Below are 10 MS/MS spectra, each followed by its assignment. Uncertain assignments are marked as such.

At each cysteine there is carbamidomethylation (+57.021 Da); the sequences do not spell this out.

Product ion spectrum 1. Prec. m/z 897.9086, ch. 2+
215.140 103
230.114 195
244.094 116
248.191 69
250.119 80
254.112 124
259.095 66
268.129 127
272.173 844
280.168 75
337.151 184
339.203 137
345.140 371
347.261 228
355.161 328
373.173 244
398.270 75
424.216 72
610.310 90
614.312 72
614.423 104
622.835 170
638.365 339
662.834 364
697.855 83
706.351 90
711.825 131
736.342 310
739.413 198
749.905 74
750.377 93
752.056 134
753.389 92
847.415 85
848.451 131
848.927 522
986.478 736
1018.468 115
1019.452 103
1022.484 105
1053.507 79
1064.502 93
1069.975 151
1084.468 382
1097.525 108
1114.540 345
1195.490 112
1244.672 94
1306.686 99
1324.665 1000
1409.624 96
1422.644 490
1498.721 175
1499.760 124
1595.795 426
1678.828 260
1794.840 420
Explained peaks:
m/z 272.17: y2 +PR
m/z 736.34: y6
m/z 1084.47: y9 +SCT
m/z 1422.64: y12 +PLQ
m/z 711.83: y12²⁺
m/z 373.17: b4
m/z 638.37: y6-H3PO4
m/z 739.41: y7-H3PO4
m/z 986.48: y9-H3PO4
m/z 1114.54: y10-H3PO4
m/z 1195.49: y10-NH3
m/z 614.31: y11-H3PO4²⁺
m/z 1324.67: y12-H3PO4
m/z 662.83: y12-H3PO4²⁺
m/z 706.35: y13-H3PO4²⁺
m/z 1498.72: y14-H3PO4
m/z 1595.80: y15-H3PO4
m/z 268.13: b3-H2O
m/z 355.16: b4-H2O
m/z 848.93: p-H3PO4²⁺
m/z 339.20: int. PLQ
Match: TPSSPLQSCTPSLS[Phospho]PR (0.90); or TPSSPLQSCTPS[Phospho]LSPR (0.05)
The peaks do not settle the modification site.

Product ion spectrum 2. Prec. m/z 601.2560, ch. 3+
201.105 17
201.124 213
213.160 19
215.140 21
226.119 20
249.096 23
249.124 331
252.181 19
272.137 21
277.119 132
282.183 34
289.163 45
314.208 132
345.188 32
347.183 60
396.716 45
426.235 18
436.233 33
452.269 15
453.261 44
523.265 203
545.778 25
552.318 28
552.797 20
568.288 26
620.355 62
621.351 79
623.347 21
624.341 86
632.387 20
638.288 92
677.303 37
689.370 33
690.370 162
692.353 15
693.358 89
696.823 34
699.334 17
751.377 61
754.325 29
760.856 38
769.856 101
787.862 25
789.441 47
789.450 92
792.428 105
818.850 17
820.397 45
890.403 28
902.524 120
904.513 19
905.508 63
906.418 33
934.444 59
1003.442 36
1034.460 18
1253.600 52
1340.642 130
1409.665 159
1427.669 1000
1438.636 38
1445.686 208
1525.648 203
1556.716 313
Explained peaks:
m/z 289.16: y3 +GGR
m/z 436.23: y4 +F
m/z 523.27: y5 +S
m/z 638.29: y6 +D
m/z 751.38: y7 +L
m/z 1525.65: y13
m/z 277.12: b2 +FE
m/z 272.14: y3-NH3
m/z 820.40: y8-H3PO4
m/z 934.44: y9-H3PO4
m/z 545.78: y10-H3PO4²⁺
m/z 1253.60: y11-H3PO4
m/z 1340.64: y12-H3PO4
m/z 1427.67: y13-H3PO4
m/z 754.33: y13-H2O²⁺
m/z 1556.72: y14-H3PO4
m/z 818.85: y14-H2O²⁺
m/z 249.12: a2
Match: FESSYRNS[Phospho]LDSFGGR (0.98)

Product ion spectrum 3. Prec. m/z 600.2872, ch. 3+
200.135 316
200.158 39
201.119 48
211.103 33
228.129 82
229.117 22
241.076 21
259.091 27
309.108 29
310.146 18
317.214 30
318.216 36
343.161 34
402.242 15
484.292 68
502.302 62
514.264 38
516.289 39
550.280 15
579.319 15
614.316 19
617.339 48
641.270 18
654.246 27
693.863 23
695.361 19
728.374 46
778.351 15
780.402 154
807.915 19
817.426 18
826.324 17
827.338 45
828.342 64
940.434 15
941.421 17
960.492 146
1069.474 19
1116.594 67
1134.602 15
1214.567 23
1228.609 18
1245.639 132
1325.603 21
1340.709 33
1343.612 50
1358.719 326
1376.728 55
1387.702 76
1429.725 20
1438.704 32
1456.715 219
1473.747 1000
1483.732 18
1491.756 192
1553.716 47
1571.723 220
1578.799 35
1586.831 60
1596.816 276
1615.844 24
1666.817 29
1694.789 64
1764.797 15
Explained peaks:
m/z 402.24: y3 +LNR
m/z 516.29: y4 +N
m/z 617.34: y5 +T
m/z 780.40: y6 +Y
m/z 1214.57: y9 +RPT[Phospho]
m/z 1343.61: y10 +E
m/z 1571.72: y12 +DI
m/z 343.16: b3 +NLD
m/z 960.49: y8-H3PO4
m/z 1116.59: y9-H3PO4
m/z 1245.64: y10-H3PO4
m/z 1325.60: y10-H2O
m/z 1358.72: y11-H3PO4
m/z 1473.75: y12-H3PO4
m/z 1553.72: y12-H2O
m/z 1586.83: y13-H3PO4
m/z 229.12: int. LD
m/z 514.26: int. DIER
Match: NLDIERPT[Phospho]YTNLNR (0.99)

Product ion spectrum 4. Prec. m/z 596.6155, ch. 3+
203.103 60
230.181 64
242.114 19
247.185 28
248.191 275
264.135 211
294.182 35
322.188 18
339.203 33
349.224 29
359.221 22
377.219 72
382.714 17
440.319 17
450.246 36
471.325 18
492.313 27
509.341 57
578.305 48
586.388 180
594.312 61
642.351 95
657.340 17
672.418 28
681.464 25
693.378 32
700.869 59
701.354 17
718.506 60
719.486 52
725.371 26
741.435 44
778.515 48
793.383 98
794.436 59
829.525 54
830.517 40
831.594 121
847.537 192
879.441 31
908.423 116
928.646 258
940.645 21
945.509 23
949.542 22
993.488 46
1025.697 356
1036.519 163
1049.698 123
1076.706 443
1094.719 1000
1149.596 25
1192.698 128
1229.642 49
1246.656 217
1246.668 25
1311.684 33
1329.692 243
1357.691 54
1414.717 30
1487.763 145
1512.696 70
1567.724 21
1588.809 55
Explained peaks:
m/z 322.19: y2 +FR
m/z 450.25: y3 +Q
m/z 578.31: y4 +Q
m/z 908.42: y7 +DNT
m/z 1036.52: y8 +K
m/z 1149.60: y9 +L
m/z 1246.66: y10 +P
m/z 203.10: b2 +TT
m/z 1329.69: y11-H3PO4
m/z 700.87: y12-H3PO4²⁺
m/z 1487.76: y13-H3PO4
m/z 1567.72: y13-H2O
m/z 1588.81: y14-H3PO4
Match: TTSAT[Phospho]PLKDNTQQFR (0.98)

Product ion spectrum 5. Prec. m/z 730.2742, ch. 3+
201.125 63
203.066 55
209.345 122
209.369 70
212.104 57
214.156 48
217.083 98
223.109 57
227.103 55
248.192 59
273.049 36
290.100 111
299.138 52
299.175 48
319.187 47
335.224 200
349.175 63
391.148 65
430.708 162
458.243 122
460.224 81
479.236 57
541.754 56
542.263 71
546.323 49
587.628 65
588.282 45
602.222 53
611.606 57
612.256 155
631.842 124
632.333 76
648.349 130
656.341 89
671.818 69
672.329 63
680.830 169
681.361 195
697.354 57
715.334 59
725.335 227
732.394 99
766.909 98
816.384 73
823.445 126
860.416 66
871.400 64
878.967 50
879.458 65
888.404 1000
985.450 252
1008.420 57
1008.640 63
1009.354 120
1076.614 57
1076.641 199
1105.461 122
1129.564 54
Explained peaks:
m/z 273.05: y2 +S[Phospho]S
m/z 612.26: b5
m/z 725.34: b6 +L
m/z 888.40: b7 +Y
m/z 985.45: b8 +P
m/z 541.75: b9²⁺ +P
m/z 290.10: y3-H3PO4
m/z 391.15: y4-H3PO4
m/z 223.11: a2
Match: SYSHHLYPPPPS[Phospho]PCTDS[Phospho]S (0.40); or SYSHHLYPPPPS[Phospho]PCTDSS[Phospho] (0.30); or SYSHHLYPPPPS[Phospho]PCT[Phospho]DSS (0.15)
The peaks do not settle the modification site.

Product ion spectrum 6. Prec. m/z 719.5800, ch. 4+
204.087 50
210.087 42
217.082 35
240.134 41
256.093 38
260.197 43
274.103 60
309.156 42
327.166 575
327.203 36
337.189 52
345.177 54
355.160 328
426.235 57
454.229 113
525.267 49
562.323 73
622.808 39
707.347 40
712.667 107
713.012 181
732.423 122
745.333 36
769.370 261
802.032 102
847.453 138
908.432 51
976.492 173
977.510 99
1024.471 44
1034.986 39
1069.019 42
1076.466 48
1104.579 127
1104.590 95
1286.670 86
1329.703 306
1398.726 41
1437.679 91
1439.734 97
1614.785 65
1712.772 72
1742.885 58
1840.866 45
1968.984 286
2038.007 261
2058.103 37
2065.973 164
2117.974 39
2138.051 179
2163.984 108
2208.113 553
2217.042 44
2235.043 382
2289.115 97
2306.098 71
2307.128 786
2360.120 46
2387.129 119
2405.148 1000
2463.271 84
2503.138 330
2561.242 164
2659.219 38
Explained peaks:
m/z 260.20: y2 +LK
m/z 562.32: y5 +SSQ
m/z 732.42: y7 +GL
m/z 847.45: y8 +D
m/z 976.49: y9 +E
m/z 1104.59: y10 +K
m/z 1329.70: y12 +PQ
m/z 1712.77: y15 +SES[Phospho]
m/z 1840.87: y16 +K
m/z 745.33: y19³⁺ +S[Phospho]PE
m/z 802.03: y21³⁺ +AV
m/z 2503.14: y22 +V
m/z 2659.22: y24 +GV
m/z 217.08: b2 +ES
m/z 274.10: b3 +G
m/z 1398.73: y13-H3PO4
m/z 1614.79: y15-H3PO4
m/z 1742.89: y16-H3PO4
m/z 1968.98: y18-H3PO4
m/z 2235.04: y20-H3PO4
m/z 2306.10: y21-H3PO4
m/z 2405.15: y22-H3PO4
m/z 2561.24: y24-H3PO4
m/z 256.09: b3-H2O
m/z 355.16: b4-H2O
m/z 454.23: b5-H2O
m/z 525.27: b6-H2O
m/z 327.17: int. EKS-H2O
m/z 327.20: int. GVVA
m/z 345.18: int. EKS
Match: ESGVVAVS[Phospho]PEKSES[Phospho]PQKEDGLSSQLK (0.90); or ESGVVAVS[Phospho]PEKS[Phospho]ESPQKEDGLSSQLK (0.10)
The peaks do not settle the modification site.

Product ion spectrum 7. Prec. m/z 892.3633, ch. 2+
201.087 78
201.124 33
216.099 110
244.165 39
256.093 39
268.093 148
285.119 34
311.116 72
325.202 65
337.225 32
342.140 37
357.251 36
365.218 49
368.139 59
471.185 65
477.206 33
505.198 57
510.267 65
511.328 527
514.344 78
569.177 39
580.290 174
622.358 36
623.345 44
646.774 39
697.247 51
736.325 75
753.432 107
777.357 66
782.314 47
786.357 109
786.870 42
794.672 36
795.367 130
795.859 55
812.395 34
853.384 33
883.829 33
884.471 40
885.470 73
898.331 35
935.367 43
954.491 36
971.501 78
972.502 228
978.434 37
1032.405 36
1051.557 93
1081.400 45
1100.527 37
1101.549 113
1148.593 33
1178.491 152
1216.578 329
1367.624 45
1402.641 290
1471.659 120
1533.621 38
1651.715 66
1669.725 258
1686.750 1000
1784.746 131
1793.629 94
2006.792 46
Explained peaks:
m/z 357.25: y3 +PIK
m/z 511.33: y5 +PG
m/z 753.43: y7 +NQ
m/z 884.47: y8 +M
m/z 971.50: y9 +S
m/z 1100.53: y10 +E
m/z 216.10: b2 +SQ
m/z 622.36: y6-NH3
m/z 285.12: b3-H3PO4
m/z 342.14: b4-H3PO4
m/z 471.19: b5-H3PO4
Match: SQS[Phospho]GEDESMNQPGPIK (0.85); or S[Phospho]QSGEDESMNQPGPIK (0.10)
The peaks do not settle the modification site.

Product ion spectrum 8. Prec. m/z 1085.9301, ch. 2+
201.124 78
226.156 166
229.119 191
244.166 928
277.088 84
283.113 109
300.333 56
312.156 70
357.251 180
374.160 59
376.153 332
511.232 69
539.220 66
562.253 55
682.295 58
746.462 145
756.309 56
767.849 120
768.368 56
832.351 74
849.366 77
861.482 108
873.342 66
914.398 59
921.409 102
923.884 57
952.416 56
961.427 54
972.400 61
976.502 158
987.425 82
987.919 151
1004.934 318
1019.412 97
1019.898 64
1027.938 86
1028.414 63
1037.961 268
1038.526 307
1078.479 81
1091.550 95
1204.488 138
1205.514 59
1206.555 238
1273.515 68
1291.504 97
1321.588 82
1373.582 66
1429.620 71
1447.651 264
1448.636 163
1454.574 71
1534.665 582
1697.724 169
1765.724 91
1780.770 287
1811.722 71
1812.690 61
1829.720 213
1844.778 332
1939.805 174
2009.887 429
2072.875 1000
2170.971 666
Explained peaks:
m/z 244.17: y2 +PK
m/z 357.25: y3 +L
m/z 746.46: y6 +FNK
m/z 861.48: y7 +D
m/z 976.50: y8 +D
m/z 1091.55: y9 +D
m/z 1206.56: y10 +D
m/z 1321.59: y11 +D
m/z 229.12: b2 +VE
m/z 376.15: b3 +M[Oxidation]
m/z 539.22: b4 +Y
m/z 226.16: y2-H2O
m/z 1447.65: y13-H3PO4
m/z 1534.67: y14-H3PO4
m/z 767.85: y14-H3PO4²⁺
m/z 1697.72: y15-H3PO4
m/z 849.37: y15-H3PO4²⁺
m/z 1844.78: y16-H3PO4
m/z 987.43: y17-H3PO4²⁺
m/z 312.16: b3-CH4SO
m/z 562.25: b5-CH4SO
m/z 1829.72: b16-H3PO4
m/z 201.12: a2
m/z 277.09: int. EM[Oxidation]
m/z 987.92: y17-H3PO4²⁺ 13C
Match: VEM[Oxidation]YSGS[Phospho]DDDDDFNKLPK (0.80); or VEM[Oxidation]YS[Phospho]GSDDDDDFNKLPK (0.20)
The peaks do not settle the modification site.

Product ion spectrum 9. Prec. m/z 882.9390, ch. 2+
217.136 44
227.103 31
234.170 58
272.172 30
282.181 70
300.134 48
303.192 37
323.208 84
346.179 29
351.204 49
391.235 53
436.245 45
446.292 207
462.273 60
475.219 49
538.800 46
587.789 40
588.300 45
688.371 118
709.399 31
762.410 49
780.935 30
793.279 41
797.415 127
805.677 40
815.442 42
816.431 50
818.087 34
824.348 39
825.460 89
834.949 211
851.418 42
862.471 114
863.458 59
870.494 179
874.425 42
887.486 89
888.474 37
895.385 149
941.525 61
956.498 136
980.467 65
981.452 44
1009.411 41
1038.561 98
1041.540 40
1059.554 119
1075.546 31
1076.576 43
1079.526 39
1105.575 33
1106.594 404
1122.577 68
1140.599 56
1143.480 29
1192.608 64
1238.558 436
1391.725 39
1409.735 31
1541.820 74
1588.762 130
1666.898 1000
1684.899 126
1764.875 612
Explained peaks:
m/z 870.49: y8
m/z 941.53: y9 +A
m/z 824.35: b8
m/z 895.39: b9 +A
m/z 797.42: b9-H3PO4
m/z 1391.73: b15-H3PO4
m/z 874.43: p-NH3²⁺
m/z 1764.88: p
Match: RS[Phospho]MGGAAIAPPTSLVEK (0.60); or other (0.40)

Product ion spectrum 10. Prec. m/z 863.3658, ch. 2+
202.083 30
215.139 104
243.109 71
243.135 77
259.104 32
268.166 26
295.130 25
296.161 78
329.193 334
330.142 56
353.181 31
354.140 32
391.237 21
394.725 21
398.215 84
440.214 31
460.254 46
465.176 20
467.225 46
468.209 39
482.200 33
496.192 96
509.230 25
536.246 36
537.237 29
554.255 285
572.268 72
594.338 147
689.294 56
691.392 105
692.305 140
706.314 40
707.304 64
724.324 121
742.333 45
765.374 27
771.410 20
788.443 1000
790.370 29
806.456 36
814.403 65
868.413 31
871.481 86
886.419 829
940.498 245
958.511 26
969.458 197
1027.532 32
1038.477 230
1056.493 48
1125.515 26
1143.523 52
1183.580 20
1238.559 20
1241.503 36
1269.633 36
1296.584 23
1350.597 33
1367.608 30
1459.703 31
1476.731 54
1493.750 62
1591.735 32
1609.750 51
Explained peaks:
m/z 329.19: y3 +PGR
m/z 496.19: y4 +S[Phospho]
m/z 692.31: y6 +PV
m/z 886.42: y8 +PP
m/z 1241.50: y11 +SST[Phospho]
m/z 243.14: b2 +EL
m/z 572.27: b6
m/z 398.22: y4-H3PO4
m/z 594.34: y6-H3PO4
m/z 691.39: y7-H3PO4
m/z 788.44: y8-H3PO4
m/z 868.41: y8-H2O
m/z 394.73: y8-H3PO4²⁺
m/z 969.46: y9-H3PO4
m/z 1056.49: y10-H3PO4
m/z 1143.52: y11-H3PO4
m/z 296.16: b3-H2O
m/z 353.18: b4-H2O
m/z 467.23: b5-H2O
m/z 468.21: b5-NH3
m/z 554.26: b6-H2O
m/z 742.33: b8-H3PO4
m/z 215.14: a2
m/z 202.08: int. NS
m/z 243.11: int. AGN
m/z 259.10: int. GNS
m/z 330.14: int. AGNS
m/z 391.24: int. PPPV
Match: ELAGNSST[Phospho]PPPVS[Phospho]PGR (0.95)

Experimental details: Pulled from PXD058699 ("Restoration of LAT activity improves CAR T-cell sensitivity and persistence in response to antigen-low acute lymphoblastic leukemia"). organism=Homo sapiens. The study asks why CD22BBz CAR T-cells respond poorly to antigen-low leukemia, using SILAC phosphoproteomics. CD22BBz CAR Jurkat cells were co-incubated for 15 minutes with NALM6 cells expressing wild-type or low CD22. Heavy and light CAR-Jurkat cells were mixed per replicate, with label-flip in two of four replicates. Digestion: trypsin. The data come from Q Exactive HF-X. Fragment m/z values are singly charged equivalents where a charge could be assigned, and as recorded otherwise.